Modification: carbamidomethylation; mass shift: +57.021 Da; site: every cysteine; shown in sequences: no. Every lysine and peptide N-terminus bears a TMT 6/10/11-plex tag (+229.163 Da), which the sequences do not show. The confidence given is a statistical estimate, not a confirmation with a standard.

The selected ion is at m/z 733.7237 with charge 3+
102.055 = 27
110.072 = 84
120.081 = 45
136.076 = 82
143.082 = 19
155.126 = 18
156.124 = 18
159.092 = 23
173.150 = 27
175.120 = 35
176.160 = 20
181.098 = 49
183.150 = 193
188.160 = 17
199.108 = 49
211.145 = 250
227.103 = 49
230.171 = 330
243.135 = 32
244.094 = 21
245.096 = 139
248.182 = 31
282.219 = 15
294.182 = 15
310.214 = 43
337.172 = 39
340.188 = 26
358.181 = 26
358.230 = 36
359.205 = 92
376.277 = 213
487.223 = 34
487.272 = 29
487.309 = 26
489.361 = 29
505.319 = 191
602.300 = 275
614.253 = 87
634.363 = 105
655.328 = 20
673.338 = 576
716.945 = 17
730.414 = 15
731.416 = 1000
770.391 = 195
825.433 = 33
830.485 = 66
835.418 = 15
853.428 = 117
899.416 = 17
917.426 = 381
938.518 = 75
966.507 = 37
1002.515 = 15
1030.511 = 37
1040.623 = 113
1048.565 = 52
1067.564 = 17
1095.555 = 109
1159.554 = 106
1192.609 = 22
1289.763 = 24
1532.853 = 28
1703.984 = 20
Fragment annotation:
  376.277 y1 +K
  505.319 y2 +E
  634.363 y3 +E
  731.416 y4 +P
  830.485 y5 +V
  1040.623 y7 +PL
  358.230 b1 +Q
  487.272 b2 +E
  602.300 b3 +D
  673.338 b4 +A
  770.391 b5 +P
  917.426 b6 +M[Oxidation]
  1030.511 b7 +I
  1159.554 b8 +E
  487.309 y2-H2O
  655.328 b4-H2O
  853.428 b6-CH4SO
  899.416 b6-H2O
  966.507 b7-CH4SO
  1095.555 b8-CH4SO
  1192.609 b9-CH4SO
  1002.515 a7
  183.150 int(PL-CO)
  199.108 int(EP-CO)
  211.145 int(PL)
  227.103 int(EP)
  243.135 int(IE)
  245.096 int(PM[Oxidation])
  310.214 int(PLV)
  340.188 int(IEP)
  358.181 int(PM[Oxidation]I)
  487.223 int(PM[Oxidation]IE)
  102.055 E immonium
  230.171 intact tag
Call: QEDAPM[Oxidation]IEPLVPEEK
Conf.: 0.99
Modifications: oxidation on M6 | Precursor error: -2.4 ppm | Matched intensity: 82% | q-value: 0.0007 | Residues the ladder does not order: P9-L10

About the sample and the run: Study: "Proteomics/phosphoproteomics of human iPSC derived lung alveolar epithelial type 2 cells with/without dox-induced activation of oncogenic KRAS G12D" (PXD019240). Sample source (organism): Homo sapiens. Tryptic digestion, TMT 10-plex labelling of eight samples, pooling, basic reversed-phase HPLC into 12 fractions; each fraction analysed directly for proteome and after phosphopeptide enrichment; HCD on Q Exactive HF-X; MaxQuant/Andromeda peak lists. Conditions of this sample: strain: iPSC line with NKX2-1 GFP and SFTPC tdTomato reporters; material: iPSC-derived alveolar epithelial type 2 cells; genotype: doxycycline-inducible KRAS G12D in AAVS1; extract: whole proteome; tmt mix: doxycycline vs vehicle. Proteins were subjected to digestion with trypsin. Instrument | Q Exactive HF-X. Peaks come from MaxQuant's processed lists, in which most multiply charged fragments are given as 1+.